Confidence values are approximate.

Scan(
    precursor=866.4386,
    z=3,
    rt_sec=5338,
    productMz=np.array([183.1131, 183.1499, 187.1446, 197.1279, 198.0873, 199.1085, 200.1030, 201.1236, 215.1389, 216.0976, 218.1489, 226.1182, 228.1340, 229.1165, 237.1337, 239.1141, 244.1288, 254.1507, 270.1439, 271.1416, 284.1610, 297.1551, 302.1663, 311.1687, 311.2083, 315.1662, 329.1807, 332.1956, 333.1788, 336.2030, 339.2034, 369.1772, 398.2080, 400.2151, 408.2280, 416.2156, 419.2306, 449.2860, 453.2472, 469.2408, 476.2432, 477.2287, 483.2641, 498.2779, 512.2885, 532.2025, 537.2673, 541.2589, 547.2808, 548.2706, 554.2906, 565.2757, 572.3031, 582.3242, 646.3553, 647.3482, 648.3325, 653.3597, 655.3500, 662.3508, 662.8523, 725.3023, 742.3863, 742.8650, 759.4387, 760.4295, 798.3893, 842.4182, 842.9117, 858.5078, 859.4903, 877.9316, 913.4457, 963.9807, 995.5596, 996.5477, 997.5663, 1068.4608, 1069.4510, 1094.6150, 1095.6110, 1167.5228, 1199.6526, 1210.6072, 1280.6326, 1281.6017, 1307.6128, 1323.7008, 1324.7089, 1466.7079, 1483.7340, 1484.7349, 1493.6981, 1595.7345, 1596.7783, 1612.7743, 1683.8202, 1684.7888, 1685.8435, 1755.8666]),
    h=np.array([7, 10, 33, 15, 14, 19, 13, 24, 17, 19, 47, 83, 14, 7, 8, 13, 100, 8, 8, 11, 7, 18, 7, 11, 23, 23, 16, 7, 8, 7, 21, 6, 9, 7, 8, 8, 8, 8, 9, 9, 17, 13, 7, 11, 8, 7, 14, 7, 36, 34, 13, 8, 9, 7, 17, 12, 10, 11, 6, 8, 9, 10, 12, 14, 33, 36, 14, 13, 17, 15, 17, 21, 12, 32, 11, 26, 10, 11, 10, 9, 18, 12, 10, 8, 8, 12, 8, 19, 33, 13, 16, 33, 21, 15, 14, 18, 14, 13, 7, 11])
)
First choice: AATLNTVTAAAQ[Deamidated]C[Carbamidomethyl]GGDVHVLVAGSNAK (firm, 98%)
Modified residues: deamidation on Q12 and carbamidomethylation on C13
Chemical formula: C108H181N33O39S
Theoretical neutral mass: 2596.2915 Da
Precursor error: +0.9 ppm
Cleavages seen: 19 of 26
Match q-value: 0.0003
Protein: Electron transfer flavoprotein subunit alpha (etfA, Q1LQF2)
Protein positions: 16-42
Organism: Cupriavidus metallidurans
Fragment annotation:
218.15  y2
332.20  y3
419.23  y4
476.24  y5
547.28  y6
646.36  y7
759.44  y8
858.51  y9
995.56  y10
498.28  y10^2+
1094.62  y11
1323.70  y14
662.35  y14^2+
1483.73  y15
1612.77  y16
1683.82  y17
842.42  y17^2+
877.93  y18^2+
913.45  y19^2+
963.98  y20^2+
244.13  b3
572.30  b6
201.12  y2-NH3
315.17  y3-NH3
1466.71  y15-NH3
1595.73  y16-NH3
798.39  y16-NH3^2+
226.12  b3-H2O
339.20  b4-H2O
453.25  b5-H2O
554.29  b6-H2O
653.36  b7-H2O
187.14  int(TL-CO)
197.13  int(TL-H2O)
198.09  int(NT-H2O)
215.14  int(TL)
216.10  int(NT)
228.13  int(LN)
237.13  int(VH)
311.17  int(TLN-H2O)
329.18  int(TLN)
336.20  int(VHV)
416.22  int(NTVT)
449.29  int(VHVL)
662.85  y14^2+ isotope

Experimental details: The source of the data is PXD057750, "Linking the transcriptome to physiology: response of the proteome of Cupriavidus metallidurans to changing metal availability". The material is from Cupriavidus metallidurans CH34. Sample conditions: medium: Tris-buffered mineral salt medium with sodium gluconate. Digestion protease: trypsin. The spectra come from Orbitrap Exploris 480, and fragmentation was by HCD.